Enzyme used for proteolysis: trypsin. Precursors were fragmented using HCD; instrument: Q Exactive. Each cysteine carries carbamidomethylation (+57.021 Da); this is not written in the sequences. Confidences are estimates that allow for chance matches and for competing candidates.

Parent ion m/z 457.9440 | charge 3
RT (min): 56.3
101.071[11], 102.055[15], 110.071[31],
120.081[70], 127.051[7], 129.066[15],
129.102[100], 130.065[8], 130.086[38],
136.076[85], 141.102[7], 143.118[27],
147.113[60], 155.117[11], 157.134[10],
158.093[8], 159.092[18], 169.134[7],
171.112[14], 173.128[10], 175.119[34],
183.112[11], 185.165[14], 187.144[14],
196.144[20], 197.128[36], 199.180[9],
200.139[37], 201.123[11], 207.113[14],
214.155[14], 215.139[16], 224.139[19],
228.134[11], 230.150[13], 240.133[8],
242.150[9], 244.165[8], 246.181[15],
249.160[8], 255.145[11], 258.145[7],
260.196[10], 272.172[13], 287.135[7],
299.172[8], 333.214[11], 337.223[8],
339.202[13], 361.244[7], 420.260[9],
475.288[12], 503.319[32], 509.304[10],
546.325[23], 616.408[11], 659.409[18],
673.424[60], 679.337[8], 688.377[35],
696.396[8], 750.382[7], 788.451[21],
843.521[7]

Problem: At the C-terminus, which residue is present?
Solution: K (lysine).

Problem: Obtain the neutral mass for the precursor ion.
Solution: In daltons, 1370.810, from (m/z − 1.00728) × 3.

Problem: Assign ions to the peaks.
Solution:
* 147.113 = y1 +K
* 260.196 = y2 +I
* 361.244 = y3 +T
* 475.288 = y4 +N
* 546.325 = y5 +A
* 659.409 = y6 +L
* 788.451 = y7 +E
* 509.304 = y9++ +TK
* 242.150 = b2 +QL
* 129.102 = y1-H2O
* 130.086 = y1-NH3
* 224.139 = b2-H2O
* 337.223 = b3-H2O
* 696.396 = b6-NH3
* 101.071 = a1
* 214.155 = a2
* 287.135 = internal ANT
* 299.172 = internal LAN
* 102.055 = Imm-E

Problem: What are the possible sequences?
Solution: QLLTKELANTIK [confident, 99%]